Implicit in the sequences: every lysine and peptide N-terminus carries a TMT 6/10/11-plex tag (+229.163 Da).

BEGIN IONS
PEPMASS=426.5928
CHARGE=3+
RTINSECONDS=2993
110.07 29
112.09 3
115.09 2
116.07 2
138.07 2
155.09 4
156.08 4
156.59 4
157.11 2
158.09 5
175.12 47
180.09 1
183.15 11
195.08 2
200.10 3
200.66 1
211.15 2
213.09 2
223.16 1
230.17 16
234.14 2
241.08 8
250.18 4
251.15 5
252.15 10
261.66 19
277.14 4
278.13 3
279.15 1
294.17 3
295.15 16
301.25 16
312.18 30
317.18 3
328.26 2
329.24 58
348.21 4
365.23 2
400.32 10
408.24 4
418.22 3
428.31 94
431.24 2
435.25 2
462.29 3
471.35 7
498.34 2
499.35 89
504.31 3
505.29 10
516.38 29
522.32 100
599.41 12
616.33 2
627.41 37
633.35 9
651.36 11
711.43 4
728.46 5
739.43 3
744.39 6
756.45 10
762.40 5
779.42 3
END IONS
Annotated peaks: 110.07 imm H | 112.09 imm R-NH3 | 156.59 y2++ | 157.11 y1-H2O+ | 158.09 y1-NH3+ | 175.12 y1+ | 183.15 int(PL-CO) | 200.10 int(AQ) | 211.15 int(PL) | 223.16 int(LH-CO) | 230.17 cleaved tag | 251.15 int(LH) | 261.66 y4++ | 294.17 y2-H2O+ | 295.15 y2-NH3+ | 301.25 a1+ | 312.18 y2+ | 317.18 y5-H2O++ | 329.24 b1+ | 348.21 int(PLH) | 400.32 a2+ | 408.24 y3-NH3+ | 428.31 b2+ | 471.35 a3+ | 499.35 b3+ | 504.31 y4-H2O+ | 505.29 y4-NH3+ | 522.32 y4+ | 599.41 a4+ | 627.41 b4+ | 633.35 y5-H2O+ | 651.36 y5+ | 728.46 a5+ | 739.43 b5-NH3+ | 756.45 b5+ | 762.40 y6-NH3+ | 779.42 y6+
Best hit: VVAQEPLHR [confident, 99%]
Elemental formula: C54[13C]4H97N16[15N]O15; Calculated mass: 1276.7455 Da; Precursor mass error: +8.7 ppm; Explained intensity: 86%; Backbone bonds with an ion: 7 of 8; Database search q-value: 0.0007; From protein: 116 kDa U5 small nuclear ribonucleoprotein component (EFTUD2, Q15029); Precursor neutral mass: 1276.757 Da; Specificity: one end was not made by the enzyme; Stretches of unproven order: P6-L7

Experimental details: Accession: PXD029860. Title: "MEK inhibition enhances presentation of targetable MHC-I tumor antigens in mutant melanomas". The sample originates from Homo sapiens. Sample details: strain: SK-MEL-28; material: melanoma cells. The sample was digested using trypsin. Instrument and fragmentation method: Orbitrap Exploris 480, HCD.